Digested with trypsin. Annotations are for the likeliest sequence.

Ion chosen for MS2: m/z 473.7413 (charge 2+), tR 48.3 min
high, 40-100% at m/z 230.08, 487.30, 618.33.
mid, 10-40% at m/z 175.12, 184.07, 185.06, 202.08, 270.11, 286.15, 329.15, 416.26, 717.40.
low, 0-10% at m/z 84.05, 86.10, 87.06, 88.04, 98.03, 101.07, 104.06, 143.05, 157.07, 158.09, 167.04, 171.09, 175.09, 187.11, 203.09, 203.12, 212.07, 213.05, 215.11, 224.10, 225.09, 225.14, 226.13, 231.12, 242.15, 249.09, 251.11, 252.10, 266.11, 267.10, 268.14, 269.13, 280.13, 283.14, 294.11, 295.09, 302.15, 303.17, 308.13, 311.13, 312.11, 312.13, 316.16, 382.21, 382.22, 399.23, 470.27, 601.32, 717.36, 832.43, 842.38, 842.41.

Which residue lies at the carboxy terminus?
Arginine (R).

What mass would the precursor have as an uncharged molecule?
Applying (m/z − 1.00728) × 2 yields 945.468 Da.

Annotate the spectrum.
175.12 is y1 +R, 303.17 is y2 +Q, 416.26 is y3 +L, 487.30 is y4 +A, 618.33 is y5 +M, 717.40 is y6 +V, 832.43 is y7 +D, 230.08 is b2 +ND, 329.15 is b3 +V, 158.09 is y1-NH3, 286.15 is y2-NH3, 399.23 is y3-NH3, 470.27 is y4-NH3, 601.32 is y5-NH3, 212.07 is b2-H2O, 213.05 is b2-NH3, 311.13 is b3-H2O, 312.11 is b3-NH3, 202.08 is a2, 231.12 is internal-VM, 242.15 is internal-LQ, 302.15 is internal-VMA, 86.10 is L/I immonium

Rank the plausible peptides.
NDVMALQR (near certain, 99%)

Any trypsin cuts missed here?
Count: 0.

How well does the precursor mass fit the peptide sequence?
The deviation from the calculated m/z of 473.7424 is -2.3 ppm.

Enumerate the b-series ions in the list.
b2 and b3.

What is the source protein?
Chaperone protein DnaK (dnaK, P55994, Helicobacter pylori), residues 248 to 255.